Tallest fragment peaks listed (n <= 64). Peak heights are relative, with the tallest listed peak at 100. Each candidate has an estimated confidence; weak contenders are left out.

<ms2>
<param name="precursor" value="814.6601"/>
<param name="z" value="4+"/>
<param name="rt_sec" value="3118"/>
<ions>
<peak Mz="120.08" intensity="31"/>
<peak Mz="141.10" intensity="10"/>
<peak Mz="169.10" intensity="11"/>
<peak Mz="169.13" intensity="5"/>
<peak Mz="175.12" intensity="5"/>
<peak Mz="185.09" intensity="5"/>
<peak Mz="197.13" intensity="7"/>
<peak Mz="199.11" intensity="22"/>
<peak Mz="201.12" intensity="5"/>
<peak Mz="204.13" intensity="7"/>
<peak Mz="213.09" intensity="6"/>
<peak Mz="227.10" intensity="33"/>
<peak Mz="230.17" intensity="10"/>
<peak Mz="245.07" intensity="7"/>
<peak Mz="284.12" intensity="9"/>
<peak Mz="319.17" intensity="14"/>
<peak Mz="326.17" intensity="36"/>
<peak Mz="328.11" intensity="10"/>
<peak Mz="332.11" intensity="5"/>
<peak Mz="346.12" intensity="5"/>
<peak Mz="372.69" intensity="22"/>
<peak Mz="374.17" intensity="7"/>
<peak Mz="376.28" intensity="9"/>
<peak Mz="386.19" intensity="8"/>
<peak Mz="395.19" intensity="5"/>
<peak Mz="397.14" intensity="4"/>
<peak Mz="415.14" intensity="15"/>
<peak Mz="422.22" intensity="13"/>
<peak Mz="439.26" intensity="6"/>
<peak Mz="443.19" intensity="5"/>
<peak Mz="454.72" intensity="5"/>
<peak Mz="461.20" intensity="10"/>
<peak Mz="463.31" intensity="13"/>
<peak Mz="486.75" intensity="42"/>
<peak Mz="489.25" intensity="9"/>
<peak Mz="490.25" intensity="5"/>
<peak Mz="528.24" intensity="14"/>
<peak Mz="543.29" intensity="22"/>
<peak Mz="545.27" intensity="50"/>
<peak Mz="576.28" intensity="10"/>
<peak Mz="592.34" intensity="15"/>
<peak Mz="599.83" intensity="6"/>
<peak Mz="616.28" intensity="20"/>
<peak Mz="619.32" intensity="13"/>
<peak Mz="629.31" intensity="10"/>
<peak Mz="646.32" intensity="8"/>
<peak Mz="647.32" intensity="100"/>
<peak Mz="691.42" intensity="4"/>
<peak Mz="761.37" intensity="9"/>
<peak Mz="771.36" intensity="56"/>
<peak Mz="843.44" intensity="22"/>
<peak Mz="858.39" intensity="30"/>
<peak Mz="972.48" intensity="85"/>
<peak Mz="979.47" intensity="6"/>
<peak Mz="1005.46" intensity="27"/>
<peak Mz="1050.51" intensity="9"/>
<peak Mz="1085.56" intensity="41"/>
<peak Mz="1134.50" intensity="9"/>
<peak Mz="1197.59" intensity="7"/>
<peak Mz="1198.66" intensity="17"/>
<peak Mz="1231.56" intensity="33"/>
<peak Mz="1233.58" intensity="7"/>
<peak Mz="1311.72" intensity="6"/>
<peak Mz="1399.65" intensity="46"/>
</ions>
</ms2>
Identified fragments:
175.12 → y1 +R
319.17 → y3 +SG
545.27 → y5 +PE
771.36 → y7 +PE
386.19 → y7++
858.39 → y8 +S
1005.46 → y9 +F
1134.50 → y10 +E
1231.56 → y11 +P
616.28 → y11++
1399.65 → y13 +PA
489.25 → b3 +(+229.16)-SGD
576.28 → b4 +S
647.32 → b5 +A
843.44 → b7 +PV
972.48 → b8 +E
1085.56 → b9 +L
1198.66 → b10 +I
1311.72 → b11 +L
528.24 → y5-NH3
629.31 → b5-H2O
619.32 → a5
141.10 → internal-AP-CO
169.10 → internal-AP
169.13 → internal-PV-CO
185.09 → internal-SP
197.13 → internal-PV
199.11 → internal-PE-CO
201.12 → internal-LS
227.10 → internal-PE
245.07 → internal-DE
326.17 → internal-PVE
328.11 → internal-DET-H2O
332.11 → internal-SDE
346.12 → internal-DET
395.19 → internal-PAPE
439.26 → internal-PVEL
461.20 → internal-PEFS
120.08 → immonium F
230.17 → cleaved tag
Matches:
  (+229.16)-SGDSAPVELILSDETLPAPEFSPEPESGR 99%
Mods: a TMT 6/10/11-plex tag on the N-terminus
Precursor mass error: +2.4 ppm
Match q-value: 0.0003
Source protein: Alpha-1B-glycoprotein (A1BG, P04217)
Residues: 291-319
Specificity: one end was not made by the enzyme

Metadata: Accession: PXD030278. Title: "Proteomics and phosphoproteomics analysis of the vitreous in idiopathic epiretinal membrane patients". Species of origin: Homo sapiens. The study characterizes the vitreous proteome and phosphoproteome of patients with idiopathic epiretinal membrane, compared with patients with idiopathic macular hole as controls, to find fibrosis-related biomarkers and therapeutic targets. Samples were TMT-labelled and pooled, with parallel reaction monitoring used for verification. Experimental condition: material: vitreous humor. Digestion: trypsin. Mass spectrometer Orbitrap Exploris 480, fragmentation HCD.